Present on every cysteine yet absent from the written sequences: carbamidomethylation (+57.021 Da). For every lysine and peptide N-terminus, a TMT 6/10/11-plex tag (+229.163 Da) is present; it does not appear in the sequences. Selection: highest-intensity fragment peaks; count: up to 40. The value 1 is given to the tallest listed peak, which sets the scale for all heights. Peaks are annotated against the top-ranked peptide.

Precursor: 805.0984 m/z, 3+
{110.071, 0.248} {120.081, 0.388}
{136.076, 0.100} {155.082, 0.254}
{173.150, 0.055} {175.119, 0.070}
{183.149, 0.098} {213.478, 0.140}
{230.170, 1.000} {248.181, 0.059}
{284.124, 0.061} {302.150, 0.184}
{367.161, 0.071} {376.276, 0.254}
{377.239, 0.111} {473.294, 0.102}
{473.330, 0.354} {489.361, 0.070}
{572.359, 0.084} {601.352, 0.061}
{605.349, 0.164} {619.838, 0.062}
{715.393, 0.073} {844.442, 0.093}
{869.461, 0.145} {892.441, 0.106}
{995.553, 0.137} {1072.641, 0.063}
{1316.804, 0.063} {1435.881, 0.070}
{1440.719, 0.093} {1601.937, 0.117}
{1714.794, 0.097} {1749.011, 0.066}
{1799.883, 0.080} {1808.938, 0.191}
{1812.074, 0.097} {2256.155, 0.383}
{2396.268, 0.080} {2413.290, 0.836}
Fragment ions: 120.081 [imm F], 230.170 [intact tag], 376.276 [y1+], 377.239 [b1+], 473.330 [y2+], 605.349 [b3+], 1440.719 [b11+], 1714.794 [b13+], 1808.938 [y14+], 2413.290 [p+]
Peptide call: FLDGNELTLADCNLLPK and a sodium ion in place of a proton (+21.982 Da), position not fixed by the fragments, 0.40

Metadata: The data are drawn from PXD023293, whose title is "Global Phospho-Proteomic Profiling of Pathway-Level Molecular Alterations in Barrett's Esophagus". Species sampled: Homo sapiens. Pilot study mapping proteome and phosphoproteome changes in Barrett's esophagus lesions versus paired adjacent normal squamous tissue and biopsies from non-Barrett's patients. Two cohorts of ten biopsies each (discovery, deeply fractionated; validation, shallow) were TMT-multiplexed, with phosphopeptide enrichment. Sample conditions: material: esophageal biopsy; multiplexed: Barrett's esophagus, paired adjacent normal and non-Barrett's control biopsies. The digesting enzyme was trypsin. Acquired on Q Exactive HF-X. Processing: isotope clusters collapsed and converted to charge 1; other peaks left as measured.